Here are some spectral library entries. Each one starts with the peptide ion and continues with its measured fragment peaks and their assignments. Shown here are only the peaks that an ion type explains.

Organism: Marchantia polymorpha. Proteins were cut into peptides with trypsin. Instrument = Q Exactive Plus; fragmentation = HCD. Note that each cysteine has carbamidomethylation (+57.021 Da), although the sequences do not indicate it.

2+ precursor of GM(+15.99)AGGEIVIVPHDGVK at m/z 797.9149
129.102 (rel. int. 4) y1-H2O; 147.113 (rel. int. 5) y1; 205.064 (rel. int. 23) b2; 212.102 (rel. int. 4) b3-CH4SO; 276.101 (rel. int. 11) b3;
303.203 (rel. int. 6) y3; 315.131 (rel. int. 5) internal AGGE; 326.145 (rel. int. 5) b5-CH4SO; 333.122 (rel. int. 5) b4; 350.147 (rel. int. 4) internal PHD;
357.178 (rel. int. 5) internal GGEI; 418.230 (rel. int. 7) y4; 455.185 (rel. int. 10) b6-CH4SO; 491.194 (rel. int. 3) a6; 501.174 (rel. int. 9) b6-H2O;
506.233 (rel. int. 8) internal PHDGV; 519.184 (rel. int. 13) b6; 555.288 (rel. int. 7) y5; 568.268 (rel. int. 9) b7-CH4SO; 604.276 (rel. int. 7) a7;
614.263 (rel. int. 6) b7-H2O; 632.269 (rel. int. 11) b7; 634.329 (rel. int. 6) y6-H2O; 652.339 (rel. int. 100) y6; 731.337 (rel. int. 12) b8;
751.408 (rel. int. 39) y7; 765.916 (rel. int. 5) precursor-CH4SO^2; 844.427 (rel. int. 7) b9; 864.492 (rel. int. 41) y8; 943.491 (rel. int. 6) b10;
963.560 (rel. int. 51) y9; 1076.647 (rel. int. 29) y10; 1205.697 (rel. int. 8) y11; 1262.715 (rel. int. 9) y12; 1319.737 (rel. int. 11) y13;
1390.775 (rel. int. 10) y14
ID confidence: almost certain, 99%

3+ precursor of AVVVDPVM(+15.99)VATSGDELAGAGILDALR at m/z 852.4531
102.055 (rel. int. 5) immonium E; 143.117 (rel. int. 11) a2; 171.112 (rel. int. 31) b2; 171.148 (rel. int. 4) internal VV-CO; 175.118 (rel. int. 16) y1;
199.143 (rel. int. 3) internal VV; 242.148 (rel. int. 3) internal LAG; 245.075 (rel. int. 5) internal DE; 260.086 (rel. int. 4) internal SGD; 270.179 (rel. int. 48) b3;
288.201 (rel. int. 5) y2; 302.096 (rel. int. 4) internal GDE; 314.169 (rel. int. 13) internal VVD; 341.253 (rel. int. 6) a4; 342.210 (rel. int. 4) y3-NH3;
344.162 (rel. int. 7) internal PVM(+15.99); 359.237 (rel. int. 20) y3; 361.134 (rel. int. 5) internal TSGD; 369.247 (rel. int. 18) b4; 389.129 (rel. int. 5) internal SGDE;
443.229 (rel. int. 6) internal PVM(+15.99)V; 459.187 (rel. int. 5) internal DPVM(+15.99); 474.266 (rel. int. 22) y4; 484.274 (rel. int. 16) b5; 514.267 (rel. int. 7) internal PVM(+15.99)VA;
587.348 (rel. int. 30) y5; 680.388 (rel. int. 4) b7; 700.430 (rel. int. 13) y6; 757.452 (rel. int. 68) y7; 827.426 (rel. int. 14) b8;
828.493 (rel. int. 20) y8; 885.509 (rel. int. 100) y9; 926.498 (rel. int. 13) b9; 956.547 (rel. int. 56) y10; 997.531 (rel. int. 10) b10;
1069.633 (rel. int. 11) y11; 1098.578 (rel. int. 6) b11; 1486.700 (rel. int. 10) b15
ID confidence: almost certain, 99%